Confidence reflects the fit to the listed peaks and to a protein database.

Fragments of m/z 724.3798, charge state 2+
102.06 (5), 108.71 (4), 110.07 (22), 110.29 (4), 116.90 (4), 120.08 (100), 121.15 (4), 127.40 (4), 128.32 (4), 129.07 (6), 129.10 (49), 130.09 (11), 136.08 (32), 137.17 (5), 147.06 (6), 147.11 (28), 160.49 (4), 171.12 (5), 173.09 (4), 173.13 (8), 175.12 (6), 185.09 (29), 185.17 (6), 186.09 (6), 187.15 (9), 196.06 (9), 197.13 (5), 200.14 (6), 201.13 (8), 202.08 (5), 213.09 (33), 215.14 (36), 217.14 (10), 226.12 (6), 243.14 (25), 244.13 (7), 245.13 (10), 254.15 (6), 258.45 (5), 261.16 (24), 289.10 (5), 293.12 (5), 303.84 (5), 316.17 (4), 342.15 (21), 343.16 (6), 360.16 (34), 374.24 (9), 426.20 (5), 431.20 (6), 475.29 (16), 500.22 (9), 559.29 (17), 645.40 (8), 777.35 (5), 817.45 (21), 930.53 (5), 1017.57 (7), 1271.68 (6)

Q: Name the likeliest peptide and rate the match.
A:
  DPFASIGN(deam)GITINK: near certain, 99%

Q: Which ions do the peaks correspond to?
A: y1 (147.11) | y2 (261.16) | y3 (374.24) | y4 (475.29) | y6 (645.40) | y8 (817.45) | y9 (930.53) | y10 (1017.57) | b2 (213.09) | b3 (360.16) | b4 (431.20) | y1-H2O (129.10) | y1-NH3 (130.09) | y2-NH3 (244.13) | b3-H2O (342.15) | b5-H2O (500.22) | a2 (185.09) | internal IG (171.12) | internal SI-CO (173.13) | internal IT-CO (187.15) | internal IT-H2O (197.13) | internal SI (201.13) | internal IT (215.14) | internal PF-CO (217.14) | internal PF (245.13) | internal PFA (316.17) | internal IGN(deam)G (343.16) | F immonium (120.08)

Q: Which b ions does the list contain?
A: b2, b3 and b4.

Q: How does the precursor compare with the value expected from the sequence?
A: Calculated m/z 724.3750 implies an error of +6.6 ppm.